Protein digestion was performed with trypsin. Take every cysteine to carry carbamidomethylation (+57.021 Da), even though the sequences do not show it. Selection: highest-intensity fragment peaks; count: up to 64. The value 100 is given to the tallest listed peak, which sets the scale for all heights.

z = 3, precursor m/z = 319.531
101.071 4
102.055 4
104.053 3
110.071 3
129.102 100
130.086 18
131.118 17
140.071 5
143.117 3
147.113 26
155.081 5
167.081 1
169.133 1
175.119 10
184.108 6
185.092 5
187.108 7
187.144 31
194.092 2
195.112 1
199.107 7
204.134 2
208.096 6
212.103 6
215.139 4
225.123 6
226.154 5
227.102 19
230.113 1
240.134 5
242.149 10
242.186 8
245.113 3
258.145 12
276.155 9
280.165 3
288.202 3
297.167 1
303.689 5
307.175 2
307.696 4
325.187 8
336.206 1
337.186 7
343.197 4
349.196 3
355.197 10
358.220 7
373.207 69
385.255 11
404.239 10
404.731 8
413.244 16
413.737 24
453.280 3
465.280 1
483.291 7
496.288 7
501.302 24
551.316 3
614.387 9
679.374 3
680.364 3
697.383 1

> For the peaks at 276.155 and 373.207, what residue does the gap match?
The difference is 97.052, which corresponds to proline (P), residue mass 97.053.

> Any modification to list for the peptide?
No modifications to list.

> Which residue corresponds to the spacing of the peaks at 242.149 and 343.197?
gap=101.048; residue=threonine (T); residue mass=101.048

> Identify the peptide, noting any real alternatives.
LQTLKPEK
Conf.: very strong, 99%

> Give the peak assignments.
[(147.113, "y1"), (276.155, "y2"), (373.207, "y3"), (187.108, "y3^2"), (501.302, "y4"), (614.387, "y5"), (307.696, "y5^2"), (358.220, "y6^2"), (242.149, "b2"), (343.197, "b3"), (129.102, "y1-H2O"), (130.086, "y1-NH3"), (258.145, "y2-H2O"), (355.197, "y3-H2O"), (483.291, "y4-H2O"), (413.244, "y7-H2O^2"), (413.737, "y7-NH3^2"), (225.123, "b2-NH3"), (325.187, "b3-H2O"), (187.144, "int. TL-CO"), (199.107, "int. PE-CO"), (212.103, "int. QT-H2O"), (215.139, "int. TL"), (226.154, "int. KP"), (227.102, "int. PE"), (230.113, "int. QT"), (242.186, "int. LK"), (101.071, "imm Q"), (102.055, "imm E")]